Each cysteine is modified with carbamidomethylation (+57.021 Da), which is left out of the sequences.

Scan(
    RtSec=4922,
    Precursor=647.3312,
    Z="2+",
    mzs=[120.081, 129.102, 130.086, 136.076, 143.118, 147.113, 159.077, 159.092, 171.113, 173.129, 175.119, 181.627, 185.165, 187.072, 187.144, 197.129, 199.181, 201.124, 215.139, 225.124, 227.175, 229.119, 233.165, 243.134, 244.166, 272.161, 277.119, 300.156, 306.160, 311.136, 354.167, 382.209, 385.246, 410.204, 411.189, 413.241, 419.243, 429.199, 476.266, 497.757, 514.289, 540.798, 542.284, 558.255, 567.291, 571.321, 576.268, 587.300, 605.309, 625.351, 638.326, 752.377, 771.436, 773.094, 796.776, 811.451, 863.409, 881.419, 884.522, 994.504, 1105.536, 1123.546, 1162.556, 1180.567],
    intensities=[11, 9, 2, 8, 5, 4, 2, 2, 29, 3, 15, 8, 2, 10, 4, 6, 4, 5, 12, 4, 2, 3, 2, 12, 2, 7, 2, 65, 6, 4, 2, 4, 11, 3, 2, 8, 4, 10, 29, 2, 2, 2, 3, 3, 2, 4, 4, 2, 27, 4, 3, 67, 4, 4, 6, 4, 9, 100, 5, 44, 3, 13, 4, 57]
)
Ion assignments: 175.12 (y1), 306.16 (y2), 419.24 (y3), 476.27 (y4), 605.31 (y5), 752.38 (y6), 881.42 (y7), 994.50 (y8), 497.76 (y8^2), 1123.55 (y9), 1180.57 (y10), 171.11 (b2), 300.16 (b3), 413.24 (b4), 542.28 (b5), 587.30 (y5-H2O), 863.41 (y7-H2O), 1105.54 (y9-H2O), 1162.56 (y10-H2O), 143.12 (a2), 272.16 (a3), 385.25 (a4), 514.29 (a5), 638.33 (precursor-H2O^2), 159.08 (internal GE-CO), 187.07 (internal GE), 215.14 (internal EI-CO), 225.12 (internal EI-H2O), 243.13 (internal EI), 277.12 (internal EF), 429.20 (internal GEIE), 120.08 (immonium F)
Possible peptides: {"IGEIEFEGLMR": "99%"}
Mods: none
Intensity explained: 82%
Bonds covered: 10 of 10
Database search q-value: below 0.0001
Neutral mass: 1292.648 Da

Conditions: The sample was prepared from Cricetulus griseus. The sample: strain: CHO-K1GS (non-antibody producing); material: cell pellet; medium: CD FortiCHO with 4 mM L-glutamine; treatment: cycloheximide before harvest; dose: 100 µg/ml for 5 min; time: 96 h (exponential phase). The digestion used trypsin. Mass spectrometer Orbitrap Eclipse, fragmentation HCD.